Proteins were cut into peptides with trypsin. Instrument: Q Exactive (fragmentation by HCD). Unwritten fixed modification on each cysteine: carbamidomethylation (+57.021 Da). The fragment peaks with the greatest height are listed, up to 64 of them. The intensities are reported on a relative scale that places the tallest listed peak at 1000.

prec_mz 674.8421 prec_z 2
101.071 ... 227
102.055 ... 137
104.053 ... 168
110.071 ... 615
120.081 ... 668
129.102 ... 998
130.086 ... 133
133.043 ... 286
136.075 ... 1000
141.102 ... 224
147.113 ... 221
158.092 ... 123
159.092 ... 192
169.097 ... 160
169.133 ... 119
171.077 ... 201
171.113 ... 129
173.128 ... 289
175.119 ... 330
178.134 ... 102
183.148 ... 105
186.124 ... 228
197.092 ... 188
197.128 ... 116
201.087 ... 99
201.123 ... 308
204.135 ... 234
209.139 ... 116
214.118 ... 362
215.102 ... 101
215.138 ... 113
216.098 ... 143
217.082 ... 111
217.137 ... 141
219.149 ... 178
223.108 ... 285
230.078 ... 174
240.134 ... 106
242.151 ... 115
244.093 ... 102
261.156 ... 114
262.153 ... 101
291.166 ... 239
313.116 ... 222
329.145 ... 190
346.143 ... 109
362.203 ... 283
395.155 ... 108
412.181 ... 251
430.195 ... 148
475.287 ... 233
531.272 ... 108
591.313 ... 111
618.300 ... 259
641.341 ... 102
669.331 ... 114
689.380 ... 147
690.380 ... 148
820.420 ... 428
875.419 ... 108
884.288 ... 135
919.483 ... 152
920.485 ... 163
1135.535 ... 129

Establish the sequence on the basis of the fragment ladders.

The precursor, m/z 674.8421 with charge state 2+, has neutral mass 1347.670 Da.

y ions, from the C-terminus, starting at water plus a proton (19.018):
y1 147.113: +128.095 = K
y2 204.135: +57.022 = G
y3 291.166: +87.031 = S
y4 362.203: +71.037 = A
y5 475.287: +113.084 = L/I
y7 689.380: +214.093 = a gap (could be D + V, in either order)
y8 820.420: +131.040 = M
y9 919.483: +99.063 = V
Spacing between the final y ion and MH+: 429.19 = an unassigned stretch

b ladder (N-terminus first), start = proton (1.007):
b2 214.118: +213.111 = a gap (could be G + R, or N + V, in either order)
b3 329.145: +115.027 = D
b4 430.195: +101.050 = T

Combined: <213.111>DTVM<214.093>LASGK. These steps give only the mass of each gap. L = Leu or Ile.

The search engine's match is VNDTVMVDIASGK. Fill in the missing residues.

Gap 213.111 -> VN (213.111)
Gap 214.093 -> VD (214.095)
The whole peptide comes to 1347.670 Da, against 1347.670 measured.

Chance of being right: 99%
Fragment annotation: 104.05 M immonium; 129.10 y1-18; 130.09 y1-17; 147.11 y1; 186.12 a2; 197.09 b2-17; 204.14 y2; 214.12 b2; 216.10 int ASG; 291.17 y3; 329.15 b3; 346.14 int MVD; 362.20 y4; 412.18 b4-18; 430.20 b4; 475.29 y5; 689.38 y7; 820.42 y8; 919.48 y9; 920.49 y9 isotope